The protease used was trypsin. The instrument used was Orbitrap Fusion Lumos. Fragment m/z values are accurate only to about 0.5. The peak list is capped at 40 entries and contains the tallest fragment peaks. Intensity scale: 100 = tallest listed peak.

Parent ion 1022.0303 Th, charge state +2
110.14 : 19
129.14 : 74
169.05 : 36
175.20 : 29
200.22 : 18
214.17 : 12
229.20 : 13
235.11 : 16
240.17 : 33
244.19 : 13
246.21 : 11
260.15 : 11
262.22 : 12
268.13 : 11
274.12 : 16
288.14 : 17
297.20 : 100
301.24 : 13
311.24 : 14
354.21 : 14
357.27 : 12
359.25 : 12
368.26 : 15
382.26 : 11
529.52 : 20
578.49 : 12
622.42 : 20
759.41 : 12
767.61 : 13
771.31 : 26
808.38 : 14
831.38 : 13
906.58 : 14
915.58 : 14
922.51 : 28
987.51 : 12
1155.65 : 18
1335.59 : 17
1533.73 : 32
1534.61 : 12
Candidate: AAAPAKPMGPNDYMVIGLAR 99%
Modifications: none; Molecular formula: C90H147N25O25S2; Precursor mass error: +0.9 ppm; Share of listed intensity explained: 34%; Observed mass: 2042.046 Da
Fragment annotation: y1 +R = 175.20, y2 +A = 246.21, y3 +L = 359.25, y5 +IG = 529.52, y7 +MV = 759.41, y8 +Y = 922.51, y14 = 1533.73, y15 2+ +K = 831.38, y17 2+ +PA = 915.58, b3 +AAA = 214.17, b4 +P = 311.24, b5 +A = 382.26, y2-NH3 = 229.20, y17-H2O 2+ = 906.58, a5 = 354.21, y14 2+ or a9 = 767.61, y14 isotope = 1534.61